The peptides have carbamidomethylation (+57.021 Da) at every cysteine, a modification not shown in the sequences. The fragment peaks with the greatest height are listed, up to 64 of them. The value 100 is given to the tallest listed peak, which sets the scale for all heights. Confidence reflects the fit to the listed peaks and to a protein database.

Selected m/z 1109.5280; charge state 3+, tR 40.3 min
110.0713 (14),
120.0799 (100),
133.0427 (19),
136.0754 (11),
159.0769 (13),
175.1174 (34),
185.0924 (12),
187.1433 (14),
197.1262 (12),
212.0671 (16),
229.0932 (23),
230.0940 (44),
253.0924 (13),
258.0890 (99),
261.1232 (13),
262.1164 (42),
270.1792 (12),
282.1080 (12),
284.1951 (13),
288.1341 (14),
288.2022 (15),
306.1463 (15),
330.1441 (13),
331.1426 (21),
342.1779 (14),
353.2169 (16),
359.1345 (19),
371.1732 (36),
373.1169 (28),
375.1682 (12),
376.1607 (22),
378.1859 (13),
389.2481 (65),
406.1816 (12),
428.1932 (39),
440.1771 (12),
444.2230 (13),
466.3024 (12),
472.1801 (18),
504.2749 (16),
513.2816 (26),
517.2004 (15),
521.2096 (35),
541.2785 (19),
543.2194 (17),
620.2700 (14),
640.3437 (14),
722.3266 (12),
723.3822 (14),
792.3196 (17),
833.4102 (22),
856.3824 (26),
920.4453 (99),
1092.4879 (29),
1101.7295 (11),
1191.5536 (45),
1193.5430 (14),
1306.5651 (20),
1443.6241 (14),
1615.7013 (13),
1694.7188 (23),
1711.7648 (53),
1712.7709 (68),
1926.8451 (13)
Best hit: SAFNNLDPCIGLVTLPGNHDVGDSPTMDTIR
How sure: probable
Formula: C141H224N40O49S2
Backbone bonds with an ion: 13 of 30
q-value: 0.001
Protein match: Serine/threonine-protein phosphatase cpped1 (CSKR_114231, A0A3R7DG55)
Residues: 106-136
Taxon: Clonorchis sinensis
Precursor neutral mass: 3325.562 Da
Matched peaks: y1 +R at 175.1174; y2 +I at 288.2022; y3 +T at 389.2481; y4 +D at 504.2749; y7 +PTM at 833.4102; y8 +S at 920.4453; y10 +GD at 1092.4879; y11 +V at 1191.5536; y12 +D at 1306.5651; y13 +H at 1443.6241; y13^2 at 722.3266; y16 +PGN at 1711.7648; y16^2 at 856.3824; b2 +SA at 159.0769; b3 +F at 306.1463; y16-NH3 at 1694.7188; b3-H2O at 288.1341; b5-NH3 at 517.2004; internal-GLV at 270.1792; internal-IGL at 284.1951; internal-PTM at 330.1441; internal-CIG at 331.1426; internal-NNL at 342.1779; internal-PCI at 371.1732; internal-DPC at 373.1169; internal-FNN at 376.1607; internal-PGNH at 406.1816; internal-PCIG at 428.1932; internal-CIGL at 444.2230; internal-PGNHD at 521.2096; internal-PCIGL at 541.2785; internal-PCIGLV at 640.3437; H immonium at 110.0713; F immonium at 120.0799; C(cam) immonium at 133.0427; y16 iso1 at 1712.7709

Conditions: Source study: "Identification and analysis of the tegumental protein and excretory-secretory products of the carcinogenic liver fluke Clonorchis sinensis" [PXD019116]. The study covers Rattus norvegicus and Clonorchis sinensis. Sample conditions: time: adult stage. Enzyme used for proteolysis: trypsin. Instrument for these spectra: LTQ Orbitrap Elite.